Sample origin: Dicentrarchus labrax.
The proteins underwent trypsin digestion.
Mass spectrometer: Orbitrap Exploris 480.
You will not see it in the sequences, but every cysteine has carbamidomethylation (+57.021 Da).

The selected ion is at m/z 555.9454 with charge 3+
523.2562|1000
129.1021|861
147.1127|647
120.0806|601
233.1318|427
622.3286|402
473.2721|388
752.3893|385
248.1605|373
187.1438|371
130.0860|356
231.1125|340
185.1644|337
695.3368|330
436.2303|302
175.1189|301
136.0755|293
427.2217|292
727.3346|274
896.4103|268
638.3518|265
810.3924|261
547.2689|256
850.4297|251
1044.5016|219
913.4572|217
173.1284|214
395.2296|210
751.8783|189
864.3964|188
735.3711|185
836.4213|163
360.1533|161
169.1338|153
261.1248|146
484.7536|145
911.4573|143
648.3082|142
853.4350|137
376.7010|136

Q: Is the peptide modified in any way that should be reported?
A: Yes, the peptide has oxidation on M3.

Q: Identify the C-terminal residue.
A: Arginine (R).

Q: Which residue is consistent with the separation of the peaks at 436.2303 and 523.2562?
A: The gap is 87.0259, which matches serine (S), residue mass 87.0320.

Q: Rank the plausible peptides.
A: VLM[+15.9949]RQPDGMVSGFGR
Confidence: 99%

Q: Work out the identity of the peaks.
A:
120.0806  Imm-F
175.1189  y1
185.1644  a2
436.2303  y4
523.2562  y5
622.3286  y6
695.3368  y13-CH4SO²⁺
727.3346  y13²⁺
735.3711  y7-H2O
810.3924  y8
913.4572  b8
1044.5016  b9

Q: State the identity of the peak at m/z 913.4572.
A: That peak, m/z 913.4572, is b8: the first 8 residues (VLMRQPDG), charge 1+.